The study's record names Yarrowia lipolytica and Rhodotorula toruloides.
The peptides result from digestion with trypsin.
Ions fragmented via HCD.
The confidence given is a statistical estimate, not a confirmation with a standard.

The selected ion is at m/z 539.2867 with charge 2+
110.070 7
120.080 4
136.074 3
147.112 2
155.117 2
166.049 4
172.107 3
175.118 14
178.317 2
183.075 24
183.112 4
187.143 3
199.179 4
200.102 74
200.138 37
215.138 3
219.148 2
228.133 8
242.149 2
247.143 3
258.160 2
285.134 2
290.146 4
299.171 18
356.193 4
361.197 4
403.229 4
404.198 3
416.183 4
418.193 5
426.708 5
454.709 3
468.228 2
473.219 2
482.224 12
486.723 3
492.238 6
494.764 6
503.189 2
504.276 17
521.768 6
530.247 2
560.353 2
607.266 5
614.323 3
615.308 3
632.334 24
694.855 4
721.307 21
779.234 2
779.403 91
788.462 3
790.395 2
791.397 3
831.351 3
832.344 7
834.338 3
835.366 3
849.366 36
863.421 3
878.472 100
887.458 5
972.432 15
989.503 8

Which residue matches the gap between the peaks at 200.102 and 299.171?
The two peaks differ by 99.069; this matches valine (V), residue mass 99.068.

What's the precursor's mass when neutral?
The m/z less the proton mass (1.00728), all multiplied by 2, is 1076.559 Da.

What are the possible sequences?
#1 AQVFQTLDR, 0.99

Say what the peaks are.
y1 +R at 175.118; y2 +D at 290.146; y3 +L at 403.229; y4 +T at 504.276; y5 +Q at 632.334; y6 +F at 779.403; y7 +V at 878.472; b2 +AQ at 200.102; b3 +V at 299.171; y5-18 at 614.323; y5-17 at 615.308; y8-17 at 989.503; y8-18^2 at 494.764; b2-17 at 183.075; a2 at 172.107; int TL-28 at 187.143; int TL at 215.138; int VF-28 at 219.148; int VF at 247.143; imm F at 120.080
Likely co-fragmented peptide: NLQNDMWR (2+), giving b2 at 228.133; b3 at 356.193; y2 at 361.197; y3 at 492.238; y4 at 607.266; y5 at 721.307; y6 at 849.366